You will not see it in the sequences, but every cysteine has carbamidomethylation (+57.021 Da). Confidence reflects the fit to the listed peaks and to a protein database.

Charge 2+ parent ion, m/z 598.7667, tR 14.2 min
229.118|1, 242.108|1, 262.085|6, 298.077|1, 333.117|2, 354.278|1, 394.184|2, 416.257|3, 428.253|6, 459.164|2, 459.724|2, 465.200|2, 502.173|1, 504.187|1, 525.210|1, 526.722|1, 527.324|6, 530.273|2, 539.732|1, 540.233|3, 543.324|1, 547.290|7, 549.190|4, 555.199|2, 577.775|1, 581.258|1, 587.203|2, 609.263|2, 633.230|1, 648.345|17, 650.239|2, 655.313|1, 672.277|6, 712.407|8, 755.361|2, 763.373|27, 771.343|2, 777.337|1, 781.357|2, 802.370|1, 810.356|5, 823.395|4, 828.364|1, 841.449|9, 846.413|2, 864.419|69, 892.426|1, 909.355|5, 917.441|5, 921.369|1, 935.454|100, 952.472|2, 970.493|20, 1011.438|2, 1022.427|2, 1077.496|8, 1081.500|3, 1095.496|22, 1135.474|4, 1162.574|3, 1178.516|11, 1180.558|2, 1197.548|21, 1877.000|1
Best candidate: TCATDTMQIR
Confidence: 0.99
Other possibilities: none found
Formula: C46H81N15O18S2
Calculated monoisotopic mass: 1195.5325 Da
Bond coverage: 9 of 9
Protein's organism: Periconia digitata
Measured neutral mass: 1195.519 Da
Residues the ladder does not order: none
Peak annotations: 416.26 y3, 547.29 y4, 648.35 y5, 763.37 y6, 864.42 y7, 935.45 y8, 1095.50 y9, 262.09 b2, 333.12 b3, 549.19 b5, 650.24 b6, 909.36 b8, 1022.43 b9, 530.27 y4-17, 846.41 y7-18, 917.44 y8-18, 459.72 y8-17^2, 1077.50 y9-18, 539.73 y9-17^2

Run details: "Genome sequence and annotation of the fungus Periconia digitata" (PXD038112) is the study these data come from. This sample is of Periconia digitata origin. Sample conditions: strain: Y3 (CNCM I-4278); material: mycelium. Protein cleavage by trypsin. The data come from timsTOF Pro.